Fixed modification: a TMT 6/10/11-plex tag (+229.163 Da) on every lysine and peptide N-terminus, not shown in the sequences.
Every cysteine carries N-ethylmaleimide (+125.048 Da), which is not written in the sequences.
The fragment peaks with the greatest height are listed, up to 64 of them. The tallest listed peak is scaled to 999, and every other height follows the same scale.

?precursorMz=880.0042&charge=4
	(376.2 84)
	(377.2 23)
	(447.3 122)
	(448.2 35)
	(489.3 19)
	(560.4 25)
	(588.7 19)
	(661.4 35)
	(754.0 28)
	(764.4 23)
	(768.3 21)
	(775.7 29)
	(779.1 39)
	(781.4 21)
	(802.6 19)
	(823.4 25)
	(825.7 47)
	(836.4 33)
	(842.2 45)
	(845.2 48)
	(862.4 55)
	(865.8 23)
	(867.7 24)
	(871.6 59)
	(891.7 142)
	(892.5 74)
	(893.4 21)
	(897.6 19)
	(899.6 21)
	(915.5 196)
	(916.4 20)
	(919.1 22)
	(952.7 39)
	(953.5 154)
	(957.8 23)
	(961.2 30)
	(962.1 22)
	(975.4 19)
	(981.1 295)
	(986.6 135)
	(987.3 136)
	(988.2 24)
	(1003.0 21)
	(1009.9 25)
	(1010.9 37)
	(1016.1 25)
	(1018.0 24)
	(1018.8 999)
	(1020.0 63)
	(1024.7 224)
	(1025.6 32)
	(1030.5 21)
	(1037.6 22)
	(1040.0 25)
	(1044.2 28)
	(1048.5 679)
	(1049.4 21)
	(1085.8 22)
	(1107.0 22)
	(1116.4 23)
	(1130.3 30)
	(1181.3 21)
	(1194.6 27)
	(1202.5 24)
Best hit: LGESCIFAPANVTSEKEIQAALTLAK, good
Mods: only the fixed ones | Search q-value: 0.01 | Taxon: Mus musculus | Residues whose order the peaks leave open: L1-V12, T13-L22
Marked peaks:
376.2	y1
447.3	y2
560.4	y3
661.4	y4
981.1	y14++
377.2	y1 iso1
448.2	y2 iso1

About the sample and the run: Sample from Mus musculus. The proteins underwent trypsin digestion. Mass spectrometer LTQ Orbitrap Velos, fragmentation CID. Fragment tolerance: 0.5 m/z.